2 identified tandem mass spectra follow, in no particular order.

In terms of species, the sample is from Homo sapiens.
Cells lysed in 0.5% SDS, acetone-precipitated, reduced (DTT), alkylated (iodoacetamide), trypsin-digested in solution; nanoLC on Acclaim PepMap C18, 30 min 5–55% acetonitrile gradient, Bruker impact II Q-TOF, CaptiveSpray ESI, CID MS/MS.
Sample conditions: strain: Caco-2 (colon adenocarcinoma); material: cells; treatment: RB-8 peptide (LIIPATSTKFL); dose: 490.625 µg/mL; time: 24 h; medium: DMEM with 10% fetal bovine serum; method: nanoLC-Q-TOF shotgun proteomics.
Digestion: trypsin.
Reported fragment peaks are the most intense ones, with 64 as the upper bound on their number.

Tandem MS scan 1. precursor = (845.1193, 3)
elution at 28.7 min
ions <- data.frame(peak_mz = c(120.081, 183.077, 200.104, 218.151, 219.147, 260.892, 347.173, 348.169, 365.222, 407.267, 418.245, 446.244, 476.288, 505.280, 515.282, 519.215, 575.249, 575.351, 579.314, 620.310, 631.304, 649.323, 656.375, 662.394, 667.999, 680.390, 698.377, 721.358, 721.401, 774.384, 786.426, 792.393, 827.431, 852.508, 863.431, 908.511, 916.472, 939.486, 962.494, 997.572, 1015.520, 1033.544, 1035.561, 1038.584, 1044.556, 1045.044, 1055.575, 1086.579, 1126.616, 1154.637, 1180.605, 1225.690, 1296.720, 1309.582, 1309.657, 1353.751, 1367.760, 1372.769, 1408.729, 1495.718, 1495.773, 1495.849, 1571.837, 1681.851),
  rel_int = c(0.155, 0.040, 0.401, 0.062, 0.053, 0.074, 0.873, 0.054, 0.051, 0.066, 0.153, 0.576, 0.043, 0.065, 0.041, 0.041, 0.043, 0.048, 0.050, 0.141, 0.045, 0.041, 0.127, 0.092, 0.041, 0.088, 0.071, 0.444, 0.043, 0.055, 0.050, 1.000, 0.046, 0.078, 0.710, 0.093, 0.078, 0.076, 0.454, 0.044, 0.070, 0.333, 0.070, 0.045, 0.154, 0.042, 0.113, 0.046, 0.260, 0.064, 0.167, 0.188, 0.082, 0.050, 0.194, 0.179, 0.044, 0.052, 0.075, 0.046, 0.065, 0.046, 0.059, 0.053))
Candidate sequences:
1) AQFVPLPVSVSVEFAVAATDC[+71.0371]IAK, high
Interpreted peaks:
792.393 → y7
347.173 → b3
863.431 → y8
446.244 → b4
962.494 → y9
721.358 → y6
200.104 → b2
1033.544 → y10
1309.657 → y12
1353.751 → b13
1180.605 → y11
120.081 → immonium F
1044.556 → y20^2
418.245 → a4
620.310 → y5
656.375 → b6
852.508 → b8
939.486 → y18^2
1408.729 → y13
1035.561 → y20-H2O^2
1015.520 → y10-H2O
407.267 → internal VPLP
1495.773 → y14
505.280 → y4
218.151 → y2
1571.837 → b15
774.384 → y7-H2O
1681.851 → y16
1038.584 → b10
183.077 → b2-NH3

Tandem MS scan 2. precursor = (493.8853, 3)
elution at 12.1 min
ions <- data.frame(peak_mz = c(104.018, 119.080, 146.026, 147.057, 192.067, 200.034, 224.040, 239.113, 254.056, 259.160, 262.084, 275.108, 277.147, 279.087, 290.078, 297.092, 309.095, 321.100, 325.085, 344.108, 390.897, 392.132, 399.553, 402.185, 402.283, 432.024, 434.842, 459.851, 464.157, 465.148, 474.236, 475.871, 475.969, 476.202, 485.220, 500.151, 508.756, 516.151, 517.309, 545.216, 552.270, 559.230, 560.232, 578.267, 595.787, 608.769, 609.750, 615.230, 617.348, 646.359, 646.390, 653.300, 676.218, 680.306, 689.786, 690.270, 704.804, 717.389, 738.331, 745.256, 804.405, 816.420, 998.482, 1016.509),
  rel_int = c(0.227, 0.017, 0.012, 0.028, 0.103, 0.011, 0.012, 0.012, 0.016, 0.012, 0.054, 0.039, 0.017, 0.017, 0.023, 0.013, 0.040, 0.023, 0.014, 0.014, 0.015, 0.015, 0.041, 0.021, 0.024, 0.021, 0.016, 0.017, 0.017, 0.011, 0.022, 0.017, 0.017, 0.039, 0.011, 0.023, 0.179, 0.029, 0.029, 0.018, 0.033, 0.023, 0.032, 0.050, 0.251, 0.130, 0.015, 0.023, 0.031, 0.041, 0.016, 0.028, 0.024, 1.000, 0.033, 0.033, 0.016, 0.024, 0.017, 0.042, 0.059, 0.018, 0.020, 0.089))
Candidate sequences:
1) C[+71.0371]DSSPDSAEDVRK, high
Interpreted peaks:
595.787 → y11^2
508.756 → y9^2
1016.509 → y9
262.084 → a2
745.256 → b7-H2O
646.359 → y5
552.270 → y10^2
517.309 → y4
147.057 → a1
653.300 → y12^2
676.218 → b6
402.283 → y3
717.389 → y6
290.078 → b2
615.230 → internal PDSAED
998.482 → y9-H2O
259.160 → y4^2